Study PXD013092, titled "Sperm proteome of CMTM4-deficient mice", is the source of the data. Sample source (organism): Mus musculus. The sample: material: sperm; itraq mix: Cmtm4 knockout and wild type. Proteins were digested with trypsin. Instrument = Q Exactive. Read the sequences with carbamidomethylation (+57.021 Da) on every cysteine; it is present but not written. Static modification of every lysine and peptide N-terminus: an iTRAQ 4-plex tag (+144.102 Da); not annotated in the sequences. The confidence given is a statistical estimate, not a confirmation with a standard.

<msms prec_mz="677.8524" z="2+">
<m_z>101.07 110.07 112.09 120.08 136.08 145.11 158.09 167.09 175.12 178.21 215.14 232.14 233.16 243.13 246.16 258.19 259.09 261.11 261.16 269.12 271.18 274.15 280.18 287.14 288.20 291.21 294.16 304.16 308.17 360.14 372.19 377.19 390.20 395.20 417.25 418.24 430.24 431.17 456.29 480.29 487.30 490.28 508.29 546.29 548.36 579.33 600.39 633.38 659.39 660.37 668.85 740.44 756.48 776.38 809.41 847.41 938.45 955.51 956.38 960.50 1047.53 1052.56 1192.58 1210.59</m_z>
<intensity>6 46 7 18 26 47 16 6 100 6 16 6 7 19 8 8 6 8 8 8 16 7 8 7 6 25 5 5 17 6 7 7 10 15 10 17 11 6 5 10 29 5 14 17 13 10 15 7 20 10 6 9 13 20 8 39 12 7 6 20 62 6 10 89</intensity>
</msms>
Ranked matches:
- YSLATEEIER (prob. 0.99)
Molecular formula: C56[13C]3H95N14[15N]O21; Mass error: +0.3 ppm; Matched intensity: 53%; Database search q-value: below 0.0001; From protein: TBC1 domain family member 9B (Tbc1d9b, Q5SVR0); Protein positions: 547-556; Taxon: Mus musculus; Measured neutral mass: 1353.690 Da; Residues whose order the peaks leave open: T5-E6
Ion assignments: 175.12 is y1, 1047.53 is y9, 145.11 is cleaved tag, 847.41 is y7, 136.08 is imm. Y, 960.50 is y8, 776.38 is y6, 243.13 is EI internal, 308.17 is b1, 546.29 is y4, 158.09 is y1-17, 215.14 is EI-28 internal, 395.20 is b2, 508.29 is b3, 938.45 is b7, 480.29 is a3, 417.25 is y3, 579.33 is b4, 809.41 is b6, 280.18 is a1, 287.14 is y2-17, 112.09 is imm. R-17, 377.19 is b2-18, 668.85 is precursor-18^2, 259.09 is EE internal, 431.17 is ATEE internal, 360.14 is TEE internal, 490.28 is b3-18, 304.16 is y2